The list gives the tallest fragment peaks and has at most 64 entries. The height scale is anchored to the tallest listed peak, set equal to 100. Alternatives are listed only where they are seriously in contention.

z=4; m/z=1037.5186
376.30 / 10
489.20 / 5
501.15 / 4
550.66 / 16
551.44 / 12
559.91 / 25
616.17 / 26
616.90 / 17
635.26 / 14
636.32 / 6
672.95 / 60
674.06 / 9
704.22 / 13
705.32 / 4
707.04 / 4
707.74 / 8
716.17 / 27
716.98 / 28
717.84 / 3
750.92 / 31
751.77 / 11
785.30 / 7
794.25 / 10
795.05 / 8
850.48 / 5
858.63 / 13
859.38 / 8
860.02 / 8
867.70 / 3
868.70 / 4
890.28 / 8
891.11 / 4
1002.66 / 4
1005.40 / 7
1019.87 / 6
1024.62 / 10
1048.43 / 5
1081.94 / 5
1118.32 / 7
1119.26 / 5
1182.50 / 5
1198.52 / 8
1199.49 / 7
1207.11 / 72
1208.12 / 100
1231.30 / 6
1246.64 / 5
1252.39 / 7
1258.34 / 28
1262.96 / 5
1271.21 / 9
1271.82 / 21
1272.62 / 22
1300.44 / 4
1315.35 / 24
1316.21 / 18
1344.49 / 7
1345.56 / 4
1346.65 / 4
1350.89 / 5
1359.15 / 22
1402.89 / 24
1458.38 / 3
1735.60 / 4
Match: (+229.16)-EYIPADTVLLSSSEPQAMC(+57.02)YIETSNLDGETNLK(+229.16)
ID confidence: very likely, 90%
Not ruled out: none
Modifications: a TMT 6/10/11-plex tag on the N-terminus, carbamidomethylation on C19 and a TMT 6/10/11-plex tag on K33; Molecular formula: C174[13C]8H290N40[15N]2O63S2; Theoretical neutral mass: 4146.0430 Da; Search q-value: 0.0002; Measured neutral mass: 4146.045 Da; Order taken from the database: E1-I3, P4-L10, P15-S24, N25-L26, D27-E29, T30-N31
Interpreted peaks: y19 2+ (1207.11), b10 2+ (672.95), y8 2+ or b8 2+ (559.91), y21 2+ (1315.35), y20 2+ (1271.82), y9 2+ (616.90), b3 (635.26), y4 (704.22), y1 (376.30), y7 (1005.40), b5-H2O (785.30), b10 (1344.49), b3 13C (636.32), y2 (489.20), y4 13C (705.32), b10 13C (1345.56)

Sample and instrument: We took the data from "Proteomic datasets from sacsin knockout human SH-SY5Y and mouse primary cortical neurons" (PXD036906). Origin (species): Mus musculus. Digestion protease: trypsin. Peptide fragmentation: CID. Fragment m/z values are accurate only to about 0.5.